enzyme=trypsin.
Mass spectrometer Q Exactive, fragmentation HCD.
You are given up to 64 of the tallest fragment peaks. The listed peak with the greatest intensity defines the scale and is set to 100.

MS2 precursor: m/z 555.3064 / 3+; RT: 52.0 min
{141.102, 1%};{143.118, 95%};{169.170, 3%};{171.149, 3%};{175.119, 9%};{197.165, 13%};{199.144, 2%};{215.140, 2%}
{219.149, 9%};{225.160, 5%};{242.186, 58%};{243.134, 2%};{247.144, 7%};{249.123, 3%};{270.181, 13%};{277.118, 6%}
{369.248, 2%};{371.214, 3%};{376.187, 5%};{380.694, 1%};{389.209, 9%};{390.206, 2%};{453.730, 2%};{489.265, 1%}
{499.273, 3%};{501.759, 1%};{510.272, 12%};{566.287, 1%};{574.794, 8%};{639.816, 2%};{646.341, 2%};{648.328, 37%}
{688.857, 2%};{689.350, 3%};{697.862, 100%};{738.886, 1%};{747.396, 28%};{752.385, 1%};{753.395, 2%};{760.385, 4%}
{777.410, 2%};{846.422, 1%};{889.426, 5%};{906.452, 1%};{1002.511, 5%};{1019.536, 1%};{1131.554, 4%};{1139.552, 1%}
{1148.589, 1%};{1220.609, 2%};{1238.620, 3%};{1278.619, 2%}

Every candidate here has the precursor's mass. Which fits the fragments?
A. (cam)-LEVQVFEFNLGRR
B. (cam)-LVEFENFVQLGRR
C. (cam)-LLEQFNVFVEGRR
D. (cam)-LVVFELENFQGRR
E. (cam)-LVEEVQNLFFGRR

The answer is (cam)-LVVFELENFQGRR, option D.

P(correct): 0.85
Ion assignments:
- 143.12: a_1
- 171.15: int(VV-CO)
- 175.12: y_1
- 199.14: int(VV)
- 215.14: int(EL-CO)
- 219.15: int(VF-CO)
- 242.19: a_2
- 243.13: int(EL)
- 247.14: int(VF)
- 249.12: int(FE-CO)
- 270.18: b_2
- 277.12: int(FE)
- 369.25: b_3
- 371.21: y_3-NH3
- 376.19: int(VFE)
- 380.69: y_6-NH3++
- 389.21: y_6++
- 453.73: y_7++
- 499.27: y_4-NH3
- 501.76: y_8-NH3++
- 510.27: y_8++
- 574.79: y_9++
- 639.82: y_10-NH3++
- 646.34: y_5-NH3
- 648.33: y_10++
- 688.86: y_11-H2O++
- 689.35: y_11-NH3++
- 697.86: y_11++
- 738.89: y_12-NH3++
- 747.40: y_12++
- 760.39: y_6-NH3
- 777.41: y_6
- 889.43: y_7-NH3
- 906.45: y_7
- 1002.51: y_8-NH3
- 1019.54: y_8
- 1148.59: b_9
- 1278.62: y_10-NH3